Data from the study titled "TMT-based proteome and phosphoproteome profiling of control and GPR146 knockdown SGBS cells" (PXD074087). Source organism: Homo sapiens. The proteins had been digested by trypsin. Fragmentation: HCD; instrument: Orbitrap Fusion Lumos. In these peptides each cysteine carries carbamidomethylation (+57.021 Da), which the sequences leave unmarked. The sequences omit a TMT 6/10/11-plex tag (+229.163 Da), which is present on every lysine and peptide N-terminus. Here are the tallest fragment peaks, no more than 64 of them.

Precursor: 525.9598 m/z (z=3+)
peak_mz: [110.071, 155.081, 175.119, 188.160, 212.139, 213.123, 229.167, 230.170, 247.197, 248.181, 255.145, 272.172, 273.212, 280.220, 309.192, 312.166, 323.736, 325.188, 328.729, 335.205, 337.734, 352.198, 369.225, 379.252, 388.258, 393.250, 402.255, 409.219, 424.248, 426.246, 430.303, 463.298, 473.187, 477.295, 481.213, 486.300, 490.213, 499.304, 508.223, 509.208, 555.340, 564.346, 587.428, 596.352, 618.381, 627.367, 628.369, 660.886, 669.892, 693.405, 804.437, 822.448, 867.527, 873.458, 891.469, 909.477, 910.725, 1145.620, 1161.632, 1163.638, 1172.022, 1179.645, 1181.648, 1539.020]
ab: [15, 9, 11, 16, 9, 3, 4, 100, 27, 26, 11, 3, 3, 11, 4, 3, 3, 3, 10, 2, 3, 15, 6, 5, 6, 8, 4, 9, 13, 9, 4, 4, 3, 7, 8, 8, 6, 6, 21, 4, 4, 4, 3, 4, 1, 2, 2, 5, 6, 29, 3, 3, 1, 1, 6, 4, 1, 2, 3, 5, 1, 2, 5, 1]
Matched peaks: 230.170 intact tag, 693.405 y7, 352.198 y3-NH3, 175.119 y1, 255.145 y2-NH3, 328.729 b2-H3PO4++, 409.219 y4-NH3, 426.246 y4, 393.250 b3-H3PO4++, 477.295 b5-H3PO4++, 369.225 y3, 891.469 y9-H3PO4, 596.352 y6, 555.340 b7-H3PO4++, 272.172 y2, 804.437 y8-H2O, 325.188 internal-PAVG, 587.428 b1, 822.448 y8
Sequences that fit:
  KS(ph)EPAVGPPR, 0.99
Modified residues: phosphorylation on S2; Molecular formula: C61[13C]8H117N16[15N]2O21P; Monoisotopic mass: 1574.8587 Da; Bonds covered: 8 of 9; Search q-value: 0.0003; Measured neutral mass: 1574.858 Da